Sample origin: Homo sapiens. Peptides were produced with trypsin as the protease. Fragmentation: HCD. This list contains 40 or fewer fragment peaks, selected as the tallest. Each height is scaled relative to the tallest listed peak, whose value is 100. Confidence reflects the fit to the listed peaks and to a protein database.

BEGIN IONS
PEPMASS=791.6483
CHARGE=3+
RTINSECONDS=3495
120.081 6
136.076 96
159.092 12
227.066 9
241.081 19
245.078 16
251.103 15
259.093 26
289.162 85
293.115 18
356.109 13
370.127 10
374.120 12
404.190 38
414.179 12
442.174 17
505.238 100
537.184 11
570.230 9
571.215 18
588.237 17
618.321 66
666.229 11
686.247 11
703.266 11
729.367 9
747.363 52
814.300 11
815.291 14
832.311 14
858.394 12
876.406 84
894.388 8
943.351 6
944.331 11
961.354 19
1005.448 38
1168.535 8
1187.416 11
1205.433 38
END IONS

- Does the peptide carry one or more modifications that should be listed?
  Nope.

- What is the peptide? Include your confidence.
  QGSWEDEEEDYEEELTDNR
Chance of being right: 0.99
Next best: none found

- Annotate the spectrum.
    289.162 y2
  404.190 y3
  505.238 y4
  618.321 y5
  747.363 y6
  876.406 y7
  1005.448 y8
  588.237 b5
  703.266 b6
  832.311 b7
  961.354 b8
  1205.433 b10
  858.394 y7-H2O
  442.174 b4-NH3
  570.230 b5-H2O
  571.215 b5-NH3
  686.247 b6-NH3
  814.300 b7-H2O
  815.291 b7-NH3
  943.351 b8-H2O
  944.331 b8-NH3
  1187.416 b10-H2O
  227.066 int. ED-H2O
  241.081 int. EE-H2O
  245.078 int. ED
  259.093 int. EE
  293.115 int. YE
  356.109 int. EDE-H2O
  374.120 int. EDE
  537.184 int. EEDY
  136.076 imm. Y
  159.092 imm. W

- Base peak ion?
  m/z 505.238 is assigned as y4, that is, the last 4 residues (TDNR), charge 1+.

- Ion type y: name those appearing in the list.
  y2, y3, y4, y5, y6, y7 and y8.

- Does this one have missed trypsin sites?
  Missed sites: 0.

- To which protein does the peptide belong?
  Voltage-dependent L-type calcium channel subunit beta-1 (CACNB1, Q02641), residues 545 to 563.